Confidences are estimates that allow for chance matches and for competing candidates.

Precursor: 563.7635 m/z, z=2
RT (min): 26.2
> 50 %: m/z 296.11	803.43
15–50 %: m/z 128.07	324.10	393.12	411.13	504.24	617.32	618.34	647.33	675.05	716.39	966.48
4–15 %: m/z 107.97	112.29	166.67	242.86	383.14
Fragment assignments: 504.24 -> y4+; 617.32 -> y5+; 716.39 -> y6+; 803.43 -> y7+; 966.48 -> y8+; 324.10 -> b2+; 411.13 -> b3+; 393.12 -> b3-H2O+; 296.11 -> a2+; 383.14 -> a3+
Assignment: C(cam)YSVIEEAR, firm
Chemical formula: C47H75N13O17S
Matched intensity: 77%
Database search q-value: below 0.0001
Protein: Glutamine-dependent NAD(+) synthetase (nadE, A0A0D8FV23)
Location: 25-33
Organism: Ferrimicrobium acidiphilum
Neutral mass: 1125.512 Da

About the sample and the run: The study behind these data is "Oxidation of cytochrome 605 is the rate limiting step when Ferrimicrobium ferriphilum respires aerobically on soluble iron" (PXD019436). In terms of species, the sample is from Ferrimicrobium acidiphilum DSM 19497. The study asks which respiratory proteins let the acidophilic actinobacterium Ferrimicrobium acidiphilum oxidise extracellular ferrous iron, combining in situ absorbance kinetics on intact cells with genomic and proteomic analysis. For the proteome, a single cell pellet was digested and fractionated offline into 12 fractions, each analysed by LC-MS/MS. The sample: strain: DSM 19497; material: cells. The proteins were cleaved with trypsin. Fragmentation by HCD; spectra measured on Orbitrap Fusion.